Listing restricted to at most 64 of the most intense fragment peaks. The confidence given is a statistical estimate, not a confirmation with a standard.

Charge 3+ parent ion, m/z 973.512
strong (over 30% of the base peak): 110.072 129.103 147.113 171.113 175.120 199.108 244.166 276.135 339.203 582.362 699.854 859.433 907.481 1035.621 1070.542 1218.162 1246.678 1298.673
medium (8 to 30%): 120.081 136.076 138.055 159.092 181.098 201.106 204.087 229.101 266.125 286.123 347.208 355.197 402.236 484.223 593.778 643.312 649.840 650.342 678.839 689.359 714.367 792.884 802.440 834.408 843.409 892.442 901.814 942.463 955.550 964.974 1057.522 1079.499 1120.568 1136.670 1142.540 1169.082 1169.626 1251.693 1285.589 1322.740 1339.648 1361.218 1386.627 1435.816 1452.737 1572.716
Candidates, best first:
  PTPMGPPPTSHFHVLADTPSGLVPLQPK - good, 90%
PTMs: none | Formula: C134H208N34O37S | Taxon: Homo sapiens | Stretches of unproven order: P1-T2, P3-M4, P7-V14, P19-V23, P24-Q26
Peak annotations: 110.072 is imm(H); 120.081 is imm(F); 129.103 is y1-H2O; 147.113 is y1; 171.113 is a2; 181.098 is b2-H2O; 199.108 is b2; 201.106 is PM-CO internal; 229.101 is PM internal; 244.166 is y2; 286.123 is PMG internal; 339.203 is PLQ internal; 355.197 is y3-NH3; 484.223 is b5; 582.362 is y5; 907.481 is y26^3; 942.463 is b18^2; 1035.621 is y10; 1136.670 is y11; 1169.082 is b23^2; 1169.626 is y22^2; 1218.162 is y23^2; 1246.678 is y24^2; 1251.693 is y12; 1322.740 is y13; 1435.816 is y14

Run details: This sample is of Homo sapiens origin. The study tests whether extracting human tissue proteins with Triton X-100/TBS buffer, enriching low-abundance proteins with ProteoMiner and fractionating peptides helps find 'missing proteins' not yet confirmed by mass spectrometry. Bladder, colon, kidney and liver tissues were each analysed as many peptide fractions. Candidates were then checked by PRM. Recorded for this sample: material: kidney tissue; method: LC-MS/MS, Q Exactive HF. The protein sample was treated with trypsin for digestion. Note that fragmentation was by HCD.